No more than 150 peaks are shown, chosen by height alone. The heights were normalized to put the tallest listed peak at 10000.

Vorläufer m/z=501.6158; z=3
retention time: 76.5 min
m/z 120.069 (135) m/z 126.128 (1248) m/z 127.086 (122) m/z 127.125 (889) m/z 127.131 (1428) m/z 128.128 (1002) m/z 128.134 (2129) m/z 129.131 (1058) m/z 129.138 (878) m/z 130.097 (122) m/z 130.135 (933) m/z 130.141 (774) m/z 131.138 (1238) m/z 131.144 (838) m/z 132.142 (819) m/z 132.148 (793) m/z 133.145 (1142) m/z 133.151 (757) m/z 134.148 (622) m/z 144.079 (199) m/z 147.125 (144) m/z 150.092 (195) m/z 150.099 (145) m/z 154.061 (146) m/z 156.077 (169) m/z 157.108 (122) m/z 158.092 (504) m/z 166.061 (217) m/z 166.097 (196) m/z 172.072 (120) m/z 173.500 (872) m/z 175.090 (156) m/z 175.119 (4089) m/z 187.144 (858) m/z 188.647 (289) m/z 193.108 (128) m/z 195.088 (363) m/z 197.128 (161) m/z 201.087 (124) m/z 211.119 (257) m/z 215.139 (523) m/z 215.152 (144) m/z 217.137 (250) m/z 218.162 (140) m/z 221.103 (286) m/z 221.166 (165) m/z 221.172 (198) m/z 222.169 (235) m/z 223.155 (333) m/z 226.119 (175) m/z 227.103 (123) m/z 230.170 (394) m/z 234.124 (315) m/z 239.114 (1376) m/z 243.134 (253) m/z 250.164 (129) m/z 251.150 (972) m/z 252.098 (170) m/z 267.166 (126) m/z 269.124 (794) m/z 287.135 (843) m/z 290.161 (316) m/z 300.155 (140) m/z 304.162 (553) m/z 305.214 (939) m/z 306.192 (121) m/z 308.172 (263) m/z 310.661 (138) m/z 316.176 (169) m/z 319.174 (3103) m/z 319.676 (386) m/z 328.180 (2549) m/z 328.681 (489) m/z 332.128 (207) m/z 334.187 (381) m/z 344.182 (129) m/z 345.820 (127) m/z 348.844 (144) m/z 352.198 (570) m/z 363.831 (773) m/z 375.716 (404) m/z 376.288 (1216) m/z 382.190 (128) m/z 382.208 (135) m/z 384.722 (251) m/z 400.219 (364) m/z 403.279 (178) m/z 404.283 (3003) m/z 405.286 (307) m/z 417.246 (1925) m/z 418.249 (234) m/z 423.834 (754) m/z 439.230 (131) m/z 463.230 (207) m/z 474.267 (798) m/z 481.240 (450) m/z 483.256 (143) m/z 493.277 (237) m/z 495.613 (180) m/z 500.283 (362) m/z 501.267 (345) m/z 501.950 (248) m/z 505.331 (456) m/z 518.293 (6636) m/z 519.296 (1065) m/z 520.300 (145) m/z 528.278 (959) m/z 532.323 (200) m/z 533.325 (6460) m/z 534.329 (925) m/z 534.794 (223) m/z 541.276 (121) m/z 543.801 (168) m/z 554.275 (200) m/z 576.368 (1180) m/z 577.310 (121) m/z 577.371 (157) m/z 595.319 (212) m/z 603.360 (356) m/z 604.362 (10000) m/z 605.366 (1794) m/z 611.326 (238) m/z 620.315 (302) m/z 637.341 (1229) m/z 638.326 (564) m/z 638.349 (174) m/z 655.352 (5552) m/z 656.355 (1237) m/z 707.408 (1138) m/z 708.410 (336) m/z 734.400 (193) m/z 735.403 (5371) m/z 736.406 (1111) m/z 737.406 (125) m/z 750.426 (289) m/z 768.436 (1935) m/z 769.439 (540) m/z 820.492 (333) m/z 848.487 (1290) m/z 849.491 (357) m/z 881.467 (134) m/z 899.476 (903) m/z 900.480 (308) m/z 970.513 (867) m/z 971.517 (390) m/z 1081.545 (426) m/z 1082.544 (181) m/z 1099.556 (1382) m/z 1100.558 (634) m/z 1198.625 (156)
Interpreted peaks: 175.119 y1, 304.162 y2, 417.246 y3, 518.293 y4, 655.352 y5, 328.180 y5^2+, 768.436 y6, 384.722 y6^2+, 899.476 y7, 970.513 y8, 1099.556 y9, 404.283 b1, 533.325 b2, 604.362 b3, 735.403 b4, 848.487 b5, 493.277 b6^2+, 543.801 b7^2+, 157.108 y1-H2O, 158.092 y1-NH3, 287.135 y2-NH3, 400.219 y3-NH3, 500.283 y4-H2O, 637.341 y5-H2O, 638.326 y5-NH3, 319.174 y5-H2O^2+, 750.426 y6-H2O, 375.716 y6-H2O^2+, 881.467 y7-H2O, 1081.545 y9-H2O, 541.276 y9-H2O^2+, 534.794 b7-H2O^2+, 376.288 a1, 505.331 a2, 576.368 a3, 707.408 a4, 820.492 a5, 495.613 precursor-H2O^3+, 187.144 TL-CO internal, 197.128 TL-H2O internal, 201.087 EA internal, 211.119 HT-CO internal, 215.139 TL internal, 221.103 HT-H2O internal, 223.155 LH-CO internal, 239.114 HT internal, 243.134 LE internal, 251.150 LH internal, 332.128 EAM internal, 334.187 LHT-H2O internal, 344.182 TLE internal, 352.198 LHT internal, 382.190 MLH internal, 481.240 HTLE internal, 305.214 tag ion, 126.128 tag reporter, 127.125 tag reporter, 127.131 tag reporter, 128.128 tag reporter, 128.134 tag reporter, 129.131 tag reporter, 129.138 tag reporter, 130.135 tag reporter, 130.141 tag reporter, 131.138 tag reporter, 131.144 tag reporter, 132.142 tag reporter, 132.148 tag reporter, 133.145 tag reporter, 133.151 tag reporter, 134.148 tag reporter, 319.676 y5-H2O^2+ M+1, 328.681 y5^2+ M+1, 405.286 b1 M+1, 418.249 y3 M+1, 519.296 y4 M+1, 520.300 y4 M+2, 534.329 b2 M+1, 577.371 a3 M+1, 605.366 b3 M+1, 638.349 y5-H2O M+1, 656.355 y5 M+1, 708.410 a4 M+1, 736.406 b4 M+1, 737.406 b4 M+2, 769.439 y6 M+1, 849.491 b5 M+1, 900.480 y7 M+1, 971.517 y8 M+1, 1082.544 y9-H2O M+1, 1100.558 y9 M+1
Matches:
1. [TMTpro]-VEAMLHTLER [high, 99%]
Formula: C59[13C]7H112N16[15N]2O19S
Error: +0.6 ppm
Share of listed intensity explained: 87%
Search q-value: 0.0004
Species: Rattus norvegicus
Neutral mass: 1501.826 Da

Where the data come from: Taxon: Rattus norvegicus. Conditions of this sample: material: whole brain. The proteins had been digested by trypsin. The peptide ions were fragmented by HCD; the mass spectrometer was Orbitrap Fusion.